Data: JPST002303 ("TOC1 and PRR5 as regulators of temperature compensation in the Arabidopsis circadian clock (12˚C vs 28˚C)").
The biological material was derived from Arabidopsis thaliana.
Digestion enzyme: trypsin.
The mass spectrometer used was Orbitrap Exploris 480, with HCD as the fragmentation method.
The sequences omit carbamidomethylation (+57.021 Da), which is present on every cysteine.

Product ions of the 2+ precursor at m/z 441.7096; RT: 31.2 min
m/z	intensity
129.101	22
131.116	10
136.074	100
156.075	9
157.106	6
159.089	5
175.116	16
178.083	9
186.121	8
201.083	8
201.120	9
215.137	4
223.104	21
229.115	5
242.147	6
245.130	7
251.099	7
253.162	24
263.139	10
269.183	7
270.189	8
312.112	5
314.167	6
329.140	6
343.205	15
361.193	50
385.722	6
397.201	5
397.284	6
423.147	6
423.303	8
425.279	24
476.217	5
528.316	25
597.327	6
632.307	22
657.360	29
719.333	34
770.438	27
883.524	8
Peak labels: y1 +R (175.12) | y2 +W (361.19) | y3 +D (476.22) | y5 +GV (632.31) | y6 +S (719.33) | b2 +YS (251.10) | y1-H2O (157.11) | a2 (223.10) | Imm-Y (136.07) | Imm-W (159.09)
Putative peptide: YSGVDWR
Est. probability: 0.99
Could also be: n/a
Modifications: none; Molecular formula: C40H55N11O12; Theoretical neutral mass: 881.4032 Da; Error: +1.7 ppm; Intensity explained: 45%; Measured neutral mass: 881.405 Da; Stretches of unproven order: G3-V4
Likely co-fragmented peptide: IQEALLEGKPAR, charge 3, m/z 442.26; its peaks: b2 (242.15) | y3 (343.21) | y5 (528.32) | y6 (657.36) | y7 (770.44) | y8 (883.52)